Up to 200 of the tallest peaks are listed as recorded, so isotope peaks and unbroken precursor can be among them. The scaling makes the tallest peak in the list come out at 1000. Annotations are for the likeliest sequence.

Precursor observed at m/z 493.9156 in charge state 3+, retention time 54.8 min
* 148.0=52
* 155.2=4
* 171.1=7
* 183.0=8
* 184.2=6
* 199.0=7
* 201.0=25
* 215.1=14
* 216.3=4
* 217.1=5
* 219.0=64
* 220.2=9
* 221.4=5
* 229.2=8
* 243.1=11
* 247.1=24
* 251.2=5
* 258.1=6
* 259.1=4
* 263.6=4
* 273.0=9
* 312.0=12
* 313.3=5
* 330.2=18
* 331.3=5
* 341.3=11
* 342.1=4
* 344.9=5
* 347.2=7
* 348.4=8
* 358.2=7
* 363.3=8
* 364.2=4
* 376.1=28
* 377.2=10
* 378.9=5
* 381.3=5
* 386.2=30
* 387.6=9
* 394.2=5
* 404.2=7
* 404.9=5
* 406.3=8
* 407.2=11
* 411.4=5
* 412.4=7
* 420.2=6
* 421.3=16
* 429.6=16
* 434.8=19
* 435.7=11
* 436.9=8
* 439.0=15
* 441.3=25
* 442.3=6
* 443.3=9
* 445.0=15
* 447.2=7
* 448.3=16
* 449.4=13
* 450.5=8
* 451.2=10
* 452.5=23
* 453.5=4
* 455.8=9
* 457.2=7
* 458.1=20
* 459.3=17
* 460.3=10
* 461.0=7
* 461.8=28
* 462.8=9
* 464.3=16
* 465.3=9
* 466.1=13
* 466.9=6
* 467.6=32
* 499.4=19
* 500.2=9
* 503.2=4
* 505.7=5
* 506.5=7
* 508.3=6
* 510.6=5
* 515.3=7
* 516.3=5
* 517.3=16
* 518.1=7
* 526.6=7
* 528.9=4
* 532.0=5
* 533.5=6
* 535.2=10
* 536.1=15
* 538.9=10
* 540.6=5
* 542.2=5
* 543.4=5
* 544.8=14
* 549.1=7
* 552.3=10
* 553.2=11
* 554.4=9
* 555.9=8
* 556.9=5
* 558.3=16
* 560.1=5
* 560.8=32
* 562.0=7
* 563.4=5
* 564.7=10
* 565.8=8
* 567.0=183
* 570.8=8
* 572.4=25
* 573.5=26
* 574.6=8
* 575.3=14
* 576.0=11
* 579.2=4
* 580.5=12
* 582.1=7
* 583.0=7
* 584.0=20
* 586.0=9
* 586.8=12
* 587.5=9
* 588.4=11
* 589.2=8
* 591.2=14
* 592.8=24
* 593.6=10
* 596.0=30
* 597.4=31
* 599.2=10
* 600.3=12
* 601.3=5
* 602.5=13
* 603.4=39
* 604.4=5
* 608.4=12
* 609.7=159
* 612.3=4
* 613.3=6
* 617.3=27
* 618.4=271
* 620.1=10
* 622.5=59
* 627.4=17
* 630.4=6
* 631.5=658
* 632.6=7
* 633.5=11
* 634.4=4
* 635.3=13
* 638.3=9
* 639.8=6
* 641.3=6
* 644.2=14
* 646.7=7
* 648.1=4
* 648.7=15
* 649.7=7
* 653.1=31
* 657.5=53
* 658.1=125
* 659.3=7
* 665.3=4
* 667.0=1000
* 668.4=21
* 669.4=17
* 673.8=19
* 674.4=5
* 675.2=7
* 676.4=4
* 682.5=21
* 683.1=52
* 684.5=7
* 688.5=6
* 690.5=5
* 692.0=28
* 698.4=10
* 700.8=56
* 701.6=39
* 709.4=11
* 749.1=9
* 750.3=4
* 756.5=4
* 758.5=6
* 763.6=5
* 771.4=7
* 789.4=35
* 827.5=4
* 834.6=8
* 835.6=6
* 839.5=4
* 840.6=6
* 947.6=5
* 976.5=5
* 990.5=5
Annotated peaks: y1 +E (148.0); y2 +A (219.0); b4 (386.2); b11^2 (567.0); b12^2 +E (631.5); y2-H2O (201.0); b13-H2O^2 (658.1); b13^2 or y6 (667.0)
Call: AADKLKADYGVEAE (0.99)
Chemical formula: C64H102N16O24; Calculated mass: 1478.7253 Da; Mass error: -0.2 ppm; Explained intensity: 45%; Bonds covered: 4 of 13; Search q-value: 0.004; Source protein: Pyruvate dehydrogenase E1 component subunit beta, mitochondrial (pdb1, Q09171); Neutral mass: 1478.725 Da

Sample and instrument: The sample comes from Schizosaccharomyces pombe OY26. Experimental condition: strain: oy26; material: whole cell lysate; extract: in-gel digest with GluC. The enzyme used for digestion was Glu-C. Precursors were fragmented using CID; instrument: LTQ Orbitrap Elite. Fragment m/z values are accurate only to about 0.5.